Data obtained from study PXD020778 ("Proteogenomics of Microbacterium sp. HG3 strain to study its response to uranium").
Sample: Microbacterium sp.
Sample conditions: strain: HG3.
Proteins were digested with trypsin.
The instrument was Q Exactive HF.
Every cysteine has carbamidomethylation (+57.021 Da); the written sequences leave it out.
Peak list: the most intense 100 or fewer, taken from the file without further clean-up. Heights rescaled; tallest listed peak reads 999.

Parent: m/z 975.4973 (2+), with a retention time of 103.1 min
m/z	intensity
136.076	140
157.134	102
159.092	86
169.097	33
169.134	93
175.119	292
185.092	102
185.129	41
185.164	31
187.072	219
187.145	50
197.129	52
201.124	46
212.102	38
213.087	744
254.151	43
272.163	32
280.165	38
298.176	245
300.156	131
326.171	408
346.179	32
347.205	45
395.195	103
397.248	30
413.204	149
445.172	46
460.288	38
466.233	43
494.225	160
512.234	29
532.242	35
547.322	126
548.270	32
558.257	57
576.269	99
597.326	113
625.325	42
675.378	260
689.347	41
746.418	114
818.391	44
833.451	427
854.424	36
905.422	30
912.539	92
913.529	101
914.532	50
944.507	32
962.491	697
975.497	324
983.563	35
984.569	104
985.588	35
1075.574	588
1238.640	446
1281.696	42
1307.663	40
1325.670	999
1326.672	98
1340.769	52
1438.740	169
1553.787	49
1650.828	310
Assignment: EGLPDISYIESAGASLATR
Chance of being right: 99%
Could also be: -
Modifications: none | Explained intensity: 81% | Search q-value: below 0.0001 | Neutral mass: 1948.980 Da | Order not fixed by the main ion series: E1-G2, G13-A14, A17-T18
Marked peaks: y1 at 175.12, y3 at 347.21, y4 at 460.29, y5 at 547.32, y7 at 675.38, y8 at 746.42, y9 at 833.45, y10 at 962.49, y11 at 1075.57, y12 at 1238.64, y13 at 1325.67, y14 at 1438.74, y15 at 1553.79, y16 at 1650.83, b2 at 187.07, b3 at 300.16, b5 at 512.23, b6 at 625.33, y13-H2O at 1307.66, b5-H2O at 494.23, a3 at 272.16, a6 at 597.33, precursor++ at 975.50, internal LA-CO at 157.13, internal PD-CO at 185.09, internal LA at 185.13, internal IS at 201.12, internal PD at 213.09, internal LPD at 326.17, internal PDIS at 413.20, internal PDISY at 576.27, internal PDISYI at 689.35, imm(Y) at 136.08, y13 iso1 at 1326.67